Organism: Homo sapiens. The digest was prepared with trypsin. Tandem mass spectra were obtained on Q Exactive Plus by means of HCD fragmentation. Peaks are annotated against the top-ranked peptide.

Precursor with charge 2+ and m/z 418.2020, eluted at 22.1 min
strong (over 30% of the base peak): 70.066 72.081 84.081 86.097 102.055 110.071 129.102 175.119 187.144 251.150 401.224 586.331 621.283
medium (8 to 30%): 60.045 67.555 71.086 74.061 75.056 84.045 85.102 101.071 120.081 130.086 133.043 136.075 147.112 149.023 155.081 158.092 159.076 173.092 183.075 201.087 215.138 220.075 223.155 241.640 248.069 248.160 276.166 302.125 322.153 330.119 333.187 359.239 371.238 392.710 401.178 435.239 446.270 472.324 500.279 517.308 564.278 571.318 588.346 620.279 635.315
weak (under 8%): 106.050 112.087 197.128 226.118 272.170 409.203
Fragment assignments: 175.119 y1, 322.153 y2, 435.239 y3, 564.278 y4, 635.315 y5, 201.087 b2, 158.092 y1-NH3, 371.238 y3-CH4SO, 500.279 y4-CH4SO, 571.318 y5-CH4SO, 183.075 b2-H2O, 102.055 a1, 173.092 a2, 409.203 precursor-H2O 2+, 84.045 imm. E-H2O, 86.097 imm. L/I, 112.087 imm. R-NH3
Interpretation: EAAEIM(+15.99)R
Probability: 99%
Calculated mass: 834.3906 Da | Error: -1.3 ppm | Backbone bonds with an ion: 5 of 6 | Taxon: Homo sapiens | Measured neutral mass: 834.389 Da